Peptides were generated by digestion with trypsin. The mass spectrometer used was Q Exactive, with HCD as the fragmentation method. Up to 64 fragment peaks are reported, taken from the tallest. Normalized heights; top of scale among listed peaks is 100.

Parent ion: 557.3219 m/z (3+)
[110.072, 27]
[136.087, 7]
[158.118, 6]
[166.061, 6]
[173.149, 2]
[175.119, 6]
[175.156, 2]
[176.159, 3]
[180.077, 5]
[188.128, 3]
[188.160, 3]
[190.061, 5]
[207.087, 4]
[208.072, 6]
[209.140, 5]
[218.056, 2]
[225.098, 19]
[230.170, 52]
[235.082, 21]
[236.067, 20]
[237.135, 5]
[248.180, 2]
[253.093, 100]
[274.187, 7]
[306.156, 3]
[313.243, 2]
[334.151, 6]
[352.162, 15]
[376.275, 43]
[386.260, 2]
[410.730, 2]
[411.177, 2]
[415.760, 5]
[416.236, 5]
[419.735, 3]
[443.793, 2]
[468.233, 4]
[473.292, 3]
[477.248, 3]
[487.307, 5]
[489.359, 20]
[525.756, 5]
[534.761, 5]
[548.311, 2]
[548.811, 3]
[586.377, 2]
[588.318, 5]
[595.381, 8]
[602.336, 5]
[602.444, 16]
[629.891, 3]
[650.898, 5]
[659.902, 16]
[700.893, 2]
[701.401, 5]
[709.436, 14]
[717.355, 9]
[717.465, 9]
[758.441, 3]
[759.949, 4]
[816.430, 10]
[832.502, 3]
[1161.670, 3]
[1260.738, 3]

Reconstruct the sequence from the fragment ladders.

Converting the precursor at m/z 557.3219 (3+) to neutral mass gives 1668.944 Da.

From the C-terminus, the y series, with water plus one proton (19.018) as its origin:
y1 376.275: +357.257 = K(+229.16)
y2 489.359: +113.084 = L/I
y3 602.444: +113.085 = L/I
y4 717.465: +115.021 = D
y5 832.502: +115.037 = D
Gap from the last y ion to MH+: 837.45 = a gap (residues unknown)

b series, N-terminal residue first, counted from a proton (1.007):
b2 253.093: +252.086 = a mass that would fit D + H
b3 352.162: +99.069 = V

Given the precursor mass, the b ion at 352.162 and the y ion at 832.502 break bonds that are 486.29 apart: a mass that would fit E + K(+229.16)

What the steps support is [gap 252.086]V[gap 486.29]DDLLK[+229.1629]; they leave the rest open. L stands for leucine or isoleucine, which have the same mass.

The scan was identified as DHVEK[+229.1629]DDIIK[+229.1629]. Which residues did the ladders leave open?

252.086: DH, 252.086 by calculation
486.29: EK[+229.1629], 486.300 by calculation
Peptide mass: 1668.945 Da (calculated).

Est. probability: 99%
Peak annotations: immonium H 110.072, internal HV-CO 209.140, a2 225.098, intact tag 230.170, b2-H2O 235.082, internal HV 237.135, b2 253.093, b3-H2O 334.151, b3 352.162, y1 376.275, b5-H2O^2 410.730, b5^2 419.735, y8^3 473.292, b6^2 477.248, internal EK[+229.1629] 487.307, y2 489.359, b7-H2O^2 525.756, b7^2 534.761, y6-H2O^2 586.377, internal K[+229.1629]DD 588.318, y6^2 595.381, internal EK[+229.1629]D 602.336, y3 602.444, y7-H2O^2 650.898, y7^2 659.902, internal VEK[+229.1629]D 701.401, y8^2 709.436, y4 717.465, y5 832.502